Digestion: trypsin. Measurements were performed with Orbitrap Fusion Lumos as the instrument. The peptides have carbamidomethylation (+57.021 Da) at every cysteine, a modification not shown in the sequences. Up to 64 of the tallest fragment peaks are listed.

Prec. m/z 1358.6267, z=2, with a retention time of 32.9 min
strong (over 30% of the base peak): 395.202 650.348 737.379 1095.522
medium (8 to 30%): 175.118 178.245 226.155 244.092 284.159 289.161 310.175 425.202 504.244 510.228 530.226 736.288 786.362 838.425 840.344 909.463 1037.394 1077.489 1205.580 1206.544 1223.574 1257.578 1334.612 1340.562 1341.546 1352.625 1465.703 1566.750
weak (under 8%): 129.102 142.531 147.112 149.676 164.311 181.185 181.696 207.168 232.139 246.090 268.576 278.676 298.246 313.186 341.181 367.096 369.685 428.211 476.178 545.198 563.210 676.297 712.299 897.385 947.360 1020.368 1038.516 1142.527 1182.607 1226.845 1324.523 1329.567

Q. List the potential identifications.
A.
  LSTMNESNCITLEQGEATSPKDYK (0.99)

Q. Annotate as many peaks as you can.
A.
mz,ion
147.11,y1 +K
310.18,y2 +Y
425.20,y3 +D
650.35,y5 +PK
737.38,y6 +S
838.43,y7 +T
909.46,y8 +A
1038.52,y9 +E
1095.52,y10 +G
1223.57,y11 +Q
1352.63,y12 +E
1465.70,y13 +L
1566.75,y14 +T
1142.53,y20 2+
676.30,b6
1037.39,b9 +SNC
129.10,y1-H2O
1205.58,y11-H2O
1206.54,y11-NH3
1334.61,y12-H2O
284.16,b3-H2O
530.23,b5-NH3
1020.37,b9-NH3
226.16,int PK
244.09,int NE
246.09,int MN
313.19,int SPK
341.18,int PKD
428.21,int LEQG
476.18,int TMNE
504.24,int PKDY

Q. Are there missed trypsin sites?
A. It contains 1, located after K21.